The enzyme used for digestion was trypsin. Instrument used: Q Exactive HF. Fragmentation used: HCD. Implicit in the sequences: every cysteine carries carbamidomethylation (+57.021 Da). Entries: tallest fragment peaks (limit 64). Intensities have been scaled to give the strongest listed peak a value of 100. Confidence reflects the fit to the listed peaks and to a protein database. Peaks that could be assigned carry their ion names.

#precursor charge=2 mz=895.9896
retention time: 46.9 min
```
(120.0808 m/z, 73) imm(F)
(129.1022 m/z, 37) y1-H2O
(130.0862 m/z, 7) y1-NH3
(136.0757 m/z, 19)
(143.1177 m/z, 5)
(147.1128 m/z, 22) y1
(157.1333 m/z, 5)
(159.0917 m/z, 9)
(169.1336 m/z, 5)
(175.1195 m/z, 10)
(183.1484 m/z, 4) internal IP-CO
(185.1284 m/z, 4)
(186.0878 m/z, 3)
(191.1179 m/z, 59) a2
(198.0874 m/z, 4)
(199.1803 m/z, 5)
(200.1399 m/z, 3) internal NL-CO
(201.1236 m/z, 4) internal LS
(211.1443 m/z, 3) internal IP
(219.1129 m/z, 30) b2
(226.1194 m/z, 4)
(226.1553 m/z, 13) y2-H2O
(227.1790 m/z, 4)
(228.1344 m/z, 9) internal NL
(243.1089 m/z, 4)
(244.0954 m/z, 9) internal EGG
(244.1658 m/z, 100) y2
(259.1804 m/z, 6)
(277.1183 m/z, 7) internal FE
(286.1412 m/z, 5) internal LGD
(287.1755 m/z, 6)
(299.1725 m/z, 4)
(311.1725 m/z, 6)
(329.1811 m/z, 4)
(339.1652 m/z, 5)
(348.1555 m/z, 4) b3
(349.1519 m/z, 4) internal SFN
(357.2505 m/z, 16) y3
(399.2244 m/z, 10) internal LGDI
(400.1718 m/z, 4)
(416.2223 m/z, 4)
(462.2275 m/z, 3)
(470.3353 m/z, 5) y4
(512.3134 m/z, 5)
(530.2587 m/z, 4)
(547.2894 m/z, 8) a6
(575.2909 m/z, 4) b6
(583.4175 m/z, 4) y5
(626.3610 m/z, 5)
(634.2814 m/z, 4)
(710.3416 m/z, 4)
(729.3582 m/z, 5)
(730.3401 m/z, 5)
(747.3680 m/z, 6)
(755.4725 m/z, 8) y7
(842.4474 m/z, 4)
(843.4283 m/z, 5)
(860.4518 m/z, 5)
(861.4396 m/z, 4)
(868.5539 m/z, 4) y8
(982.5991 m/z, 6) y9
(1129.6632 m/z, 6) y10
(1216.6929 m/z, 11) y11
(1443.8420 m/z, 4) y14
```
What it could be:
1. AFEGGLSFNLGDIIIPK (99%)
Molecular formula: C84H131N19O24 | Backbone bonds with an ion: 12 of 16 | Stretches of unproven order: A1-F2, G4-L6, G11-D12